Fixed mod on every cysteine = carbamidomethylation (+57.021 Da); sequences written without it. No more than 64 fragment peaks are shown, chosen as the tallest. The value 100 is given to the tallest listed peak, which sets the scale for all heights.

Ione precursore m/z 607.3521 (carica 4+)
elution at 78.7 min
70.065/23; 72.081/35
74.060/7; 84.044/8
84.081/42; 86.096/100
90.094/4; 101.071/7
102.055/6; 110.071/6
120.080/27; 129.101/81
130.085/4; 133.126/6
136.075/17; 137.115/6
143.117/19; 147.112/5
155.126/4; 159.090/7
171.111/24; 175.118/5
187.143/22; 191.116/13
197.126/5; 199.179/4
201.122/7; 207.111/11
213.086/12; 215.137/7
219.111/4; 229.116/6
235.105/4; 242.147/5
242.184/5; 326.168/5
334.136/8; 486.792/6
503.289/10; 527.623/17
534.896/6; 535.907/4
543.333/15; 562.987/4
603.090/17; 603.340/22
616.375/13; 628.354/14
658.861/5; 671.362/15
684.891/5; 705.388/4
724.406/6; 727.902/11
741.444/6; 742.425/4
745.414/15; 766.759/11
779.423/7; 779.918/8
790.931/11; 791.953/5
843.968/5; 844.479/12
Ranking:
1. KKEELLKQ[Deamidated]LDDLKVELSQLR [0.99]
Chemical formula: C107H188N28O35 | Error: +0.0 ppm | Share of listed intensity explained: 57% | Protein match: Large ribosomal subunit protein uL29 (RPL35, P42766) | Measured neutral mass: 2425.379 Da | Order not shown by the fragments: E3-L6, Q8-D11, S17-L19
Annotation: {"175.118": "y1", "503.289": "y4", "616.375": "y5", "745.414": "y6", "844.479": "y7", "486.792": "y8++", "543.333": "y9++", "779.423": "y13++", "766.759": "y19+++", "129.101": "b2++", "741.444": "b6", "671.362": "b11++", "727.902": "b12++", "791.953": "b13++", "603.090": "precursor-NH3++++", "201.122": "internal LS", "229.116": "internal LD", "242.147": "internal QL", "242.184": "internal LK", "72.081": "Imm-V", "84.044": "Imm-E-H2O", "84.081": "Imm-K-NH3", "86.096": "Imm-L/I", "101.071": "Imm-Q", "102.055": "Imm-E", "603.340": "precursor-NH3++++ M+1"}

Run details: The sample was obtained from Homo sapiens. Sample details: strain: U2OS; material: cells; method: SILAC labelling, Q Exactive. The proteins had been digested by trypsin. Fragmented by HCD.